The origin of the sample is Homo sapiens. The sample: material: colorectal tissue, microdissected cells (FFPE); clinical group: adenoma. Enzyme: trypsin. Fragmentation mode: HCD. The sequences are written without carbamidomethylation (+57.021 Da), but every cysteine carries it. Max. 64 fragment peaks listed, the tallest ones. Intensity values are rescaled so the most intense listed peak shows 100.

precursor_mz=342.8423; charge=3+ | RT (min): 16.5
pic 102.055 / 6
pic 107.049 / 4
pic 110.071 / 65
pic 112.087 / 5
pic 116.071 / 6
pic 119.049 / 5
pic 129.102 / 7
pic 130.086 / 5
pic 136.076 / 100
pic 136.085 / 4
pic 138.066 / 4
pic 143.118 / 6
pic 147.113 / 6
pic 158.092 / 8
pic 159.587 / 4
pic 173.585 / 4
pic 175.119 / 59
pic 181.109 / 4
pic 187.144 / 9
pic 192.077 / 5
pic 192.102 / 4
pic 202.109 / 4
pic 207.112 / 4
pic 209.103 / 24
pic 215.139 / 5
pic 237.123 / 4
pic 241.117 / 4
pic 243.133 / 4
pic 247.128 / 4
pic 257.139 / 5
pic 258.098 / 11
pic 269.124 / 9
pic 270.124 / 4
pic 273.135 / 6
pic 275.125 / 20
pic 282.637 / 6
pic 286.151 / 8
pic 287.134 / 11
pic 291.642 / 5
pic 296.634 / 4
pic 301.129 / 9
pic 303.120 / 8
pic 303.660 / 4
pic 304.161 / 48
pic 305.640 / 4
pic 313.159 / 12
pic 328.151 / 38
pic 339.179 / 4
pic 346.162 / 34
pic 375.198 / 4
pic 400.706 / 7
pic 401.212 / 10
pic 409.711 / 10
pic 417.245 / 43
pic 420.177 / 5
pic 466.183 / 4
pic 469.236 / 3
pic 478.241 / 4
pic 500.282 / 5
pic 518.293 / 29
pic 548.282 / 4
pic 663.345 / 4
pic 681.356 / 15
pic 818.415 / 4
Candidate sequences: {"AHHYTIER": "99%"}
Molecular formula: C45H67N15O13
Error: +0.8 ppm
Explained intensity: 78%
Protein's organism: Homo sapiens
Measured neutral mass: 1025.505 Da
Residues the ladder does not order: none
Assigned peaks:
pic 102.055 / 6 <imm. E>
pic 107.049 / 4 <?>
pic 110.071 / 65 <imm. H>
pic 112.087 / 5 <imm. R-NH3>
pic 116.071 / 6 <?>
pic 119.049 / 5 <?>
pic 129.102 / 7 <?>
pic 130.086 / 5 <?>
pic 136.076 / 100 <imm. Y>
pic 136.085 / 4 <?>
pic 138.066 / 4 <?>
pic 143.118 / 6 <?>
pic 147.113 / 6 <?>
pic 158.092 / 8 <y1-NH3>
pic 159.587 / 4 <?>
pic 173.585 / 4 <b3^2>
pic 175.119 / 59 <y1>
pic 181.109 / 4 <a2>
pic 187.144 / 9 <internal-TI-CO>
pic 192.077 / 5 <?>
pic 192.102 / 4 <?>
pic 202.109 / 4 <?>
pic 207.112 / 4 <?>
pic 209.103 / 24 <b2>
pic 215.139 / 5 <internal-TI>
pic 237.123 / 4 <?>
pic 241.117 / 4 <?>
pic 243.133 / 4 <internal-IE>
pic 247.128 / 4 <internal-HH-CO>
pic 257.139 / 5 <?>
pic 258.098 / 11 <?>
pic 269.124 / 9 <?>
pic 270.124 / 4 <?>
pic 273.135 / 6 <internal-HY-CO>
pic 275.125 / 20 <internal-HH>
pic 282.637 / 6 <?>
pic 286.151 / 8 <y2-H2O>
pic 287.134 / 11 <y2-NH3>
pic 291.642 / 5 <?>
pic 296.634 / 4 <b5-H2O^2>
pic 301.129 / 9 <internal-HY>
pic 303.120 / 8 <?>
pic 303.660 / 4 <?>
pic 304.161 / 48 <y2>
pic 305.640 / 4 <b5^2>
pic 313.159 / 12 <?>
pic 328.151 / 38 <b3-H2O>
pic 339.179 / 4 <?>
pic 346.162 / 34 <b3>
pic 375.198 / 4 <?>
pic 400.706 / 7 <y6-H2O^2>
pic 401.212 / 10 <?>
pic 409.711 / 10 <y6^2>
pic 417.245 / 43 <y3>
pic 420.177 / 5 <?>
pic 466.183 / 4 <?>
pic 469.236 / 3 <y7-H2O^2>
pic 478.241 / 4 <y7^2>
pic 500.282 / 5 <y4-H2O>
pic 518.293 / 29 <y4>
pic 548.282 / 4 <?>
pic 663.345 / 4 <y5-H2O>
pic 681.356 / 15 <y5>
pic 818.415 / 4 <y6>